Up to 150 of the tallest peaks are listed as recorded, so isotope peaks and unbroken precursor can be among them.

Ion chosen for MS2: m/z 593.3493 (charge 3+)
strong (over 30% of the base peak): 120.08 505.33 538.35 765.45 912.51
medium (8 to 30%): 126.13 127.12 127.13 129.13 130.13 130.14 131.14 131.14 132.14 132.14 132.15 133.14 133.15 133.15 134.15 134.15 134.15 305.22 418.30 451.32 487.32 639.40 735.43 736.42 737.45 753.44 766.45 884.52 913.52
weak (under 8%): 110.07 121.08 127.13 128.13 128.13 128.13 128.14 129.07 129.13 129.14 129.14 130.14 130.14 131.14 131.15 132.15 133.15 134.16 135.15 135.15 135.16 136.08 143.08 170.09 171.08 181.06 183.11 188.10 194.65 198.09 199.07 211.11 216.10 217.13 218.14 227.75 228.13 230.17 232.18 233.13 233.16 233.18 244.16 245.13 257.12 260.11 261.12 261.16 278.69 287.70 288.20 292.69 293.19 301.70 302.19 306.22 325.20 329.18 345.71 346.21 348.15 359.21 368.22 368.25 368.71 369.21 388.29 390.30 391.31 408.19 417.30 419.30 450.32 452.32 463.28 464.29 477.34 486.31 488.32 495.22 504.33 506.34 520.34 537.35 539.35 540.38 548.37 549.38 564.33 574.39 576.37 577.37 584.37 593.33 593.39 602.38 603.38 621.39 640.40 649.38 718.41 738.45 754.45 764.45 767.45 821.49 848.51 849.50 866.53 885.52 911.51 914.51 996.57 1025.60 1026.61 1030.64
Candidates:
1) [+304.2071]-ISPYFINTSK[+304.2071] [0.99]
Modified residues: a TMTpro tag on the N-terminus and a TMTpro tag on K10
Calculated monoisotopic mass: 1777.0271 Da
Precursor mass error: -0.6 ppm
Bond coverage: 9 of 9
Source protein: 60 kDa heat shock protein, mitochondrial (HSPD1, P10809)
Position in protein: 224-233
Neutral mass: 1777.026 Da
Residues whose order the peaks leave open: none
Peak labels: 451.32 is y1+ | 538.35 is y2+ | 639.40 is y3+ | 753.44 is y4+ | 866.53 is y5+ | 418.30 is b1+ | 505.33 is b2+ | 602.38 is b3+ | 765.45 is b4+ | 912.51 is b5+ | 1025.60 is b6+ | 520.34 is y2-H2O+ | 621.39 is y3-H2O+ | 735.43 is y4-H2O+ | 736.42 is y4-NH3+ | 368.22 is y4-H2O++ | 368.71 is y4-NH3++ | 848.51 is y5-H2O+ | 849.50 is y5-NH3+ | 996.57 is y6-NH3+ | 487.32 is b2-H2O+ | 584.37 is b3-H2O+ | 390.30 is a1+ | 477.34 is a2+ | 574.39 is a3+ | 737.45 is a4+ | 884.52 is a5+ | 188.10 is internal NT-CO | 198.09 is internal NT-H2O | 216.10 is internal NT | 228.13 is internal IN | 233.13 is internal PY-CO | 233.16 is internal FI-CO | 261.12 is internal PY | 261.16 is internal FI | 329.18 is internal INT | 348.15 is internal SPY | 408.19 is internal PYF | 495.22 is internal SPYF | 120.08 is imm(F) | 136.08 is imm(Y) | 305.22 is tag ion | 126.13 is reporter ion | 127.12 is reporter ion | 127.13 is reporter ion | 127.13 is reporter ion | 128.13 is reporter ion | 128.13 is reporter ion | 128.13 is reporter ion | 128.14 is reporter ion | 129.13 is reporter ion | 129.13 is reporter ion | 129.14 is reporter ion | 129.14 is reporter ion | 130.13 is reporter ion | 130.14 is reporter ion | 130.14 is reporter ion | 130.14 is reporter ion | 131.14 is reporter ion | 131.14 is reporter ion | 131.14 is reporter ion | 131.15 is reporter ion | 132.14 is reporter ion | 132.14 is reporter ion | 132.15 is reporter ion | 132.15 is reporter ion | 133.14 is reporter ion | 133.15 is reporter ion | 133.15 is reporter ion | 133.15 is reporter ion | 134.15 is reporter ion | 134.15 is reporter ion | 134.15 is reporter ion | 134.16 is reporter ion | 135.15 is reporter ion | 135.15 is reporter ion | 135.16 is reporter ion | 121.08 is imm(F) iso1 | 306.22 is tag ion iso1 | 369.21 is y4-NH3++ iso1 | 391.31 is a1+ iso1 | 419.30 is b1+ iso1 | 452.32 is y1+ iso1 | 488.32 is b2-H2O+ iso1 | 506.34 is b2+ iso1 | 539.35 is y2+ iso1 | 603.38 is b3+ iso1 | 640.40 is y3+ iso1 | 738.45 is a4+ iso1 | 754.45 is y4+ iso1 | 766.45 is b4+ iso1 | 767.45 is b4+ iso2 | 885.52 is a5+ iso1 | 913.52 is b5+ iso1 | 914.51 is b5+ iso2 | 1026.61 is b6+ iso1

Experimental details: Sampled organism(s): Homo sapiens. Experimental condition: material: cells. The proteins underwent trypsin digestion. How were the ions fragmented? By HCD.